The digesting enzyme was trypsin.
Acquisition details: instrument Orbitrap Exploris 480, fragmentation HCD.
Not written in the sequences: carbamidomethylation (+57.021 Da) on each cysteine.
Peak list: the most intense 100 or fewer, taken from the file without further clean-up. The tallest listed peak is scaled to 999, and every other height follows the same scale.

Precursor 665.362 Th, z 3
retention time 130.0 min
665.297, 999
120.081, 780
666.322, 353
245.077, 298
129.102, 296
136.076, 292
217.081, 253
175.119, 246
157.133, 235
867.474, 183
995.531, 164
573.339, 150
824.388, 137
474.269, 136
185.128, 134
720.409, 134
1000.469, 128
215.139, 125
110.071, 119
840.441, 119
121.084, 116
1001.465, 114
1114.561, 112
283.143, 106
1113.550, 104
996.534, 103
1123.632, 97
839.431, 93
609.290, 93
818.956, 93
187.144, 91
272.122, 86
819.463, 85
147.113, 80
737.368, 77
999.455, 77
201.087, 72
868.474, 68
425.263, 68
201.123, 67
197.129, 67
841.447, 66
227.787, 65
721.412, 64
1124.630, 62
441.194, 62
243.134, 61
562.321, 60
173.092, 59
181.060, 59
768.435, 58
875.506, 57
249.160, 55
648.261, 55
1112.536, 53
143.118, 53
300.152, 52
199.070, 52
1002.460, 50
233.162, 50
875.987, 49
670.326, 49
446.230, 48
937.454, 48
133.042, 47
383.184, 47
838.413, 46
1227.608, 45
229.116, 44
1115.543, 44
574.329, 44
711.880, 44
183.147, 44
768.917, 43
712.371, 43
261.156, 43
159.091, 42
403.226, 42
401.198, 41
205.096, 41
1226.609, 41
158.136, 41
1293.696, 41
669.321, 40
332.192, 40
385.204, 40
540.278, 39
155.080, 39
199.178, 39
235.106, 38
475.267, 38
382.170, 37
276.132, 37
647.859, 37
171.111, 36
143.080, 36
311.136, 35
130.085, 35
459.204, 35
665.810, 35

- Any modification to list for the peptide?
  No, none.

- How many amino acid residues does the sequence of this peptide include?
  17 residues.

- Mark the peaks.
  120.081 imm(F)
121.084 imm(F) isotope
175.119 y1+
217.081 a2+
245.077 b2+
403.226 y3+
441.194 b4-H2O+
459.204 b4+
474.269 y4+
562.321 y9++
573.339 y5+
711.880 y12++
720.409 y6+
721.412 y6+ isotope
768.435 y13++
818.956 y14++
819.463 y14++ isotope
867.474 y7+
868.474 y7+ isotope
875.506 y15++
995.531 y8+
996.534 y8+ isotope
1123.632 y9+
1124.630 y9+ isotope

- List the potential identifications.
  DELTLEGIKQFFVAVER - probable

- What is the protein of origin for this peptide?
  Eukaryotic initiation factor 4A-III (Eif4a3, Q91VC3), residues 244 to 260 (other genes whose proteins hold it: 2).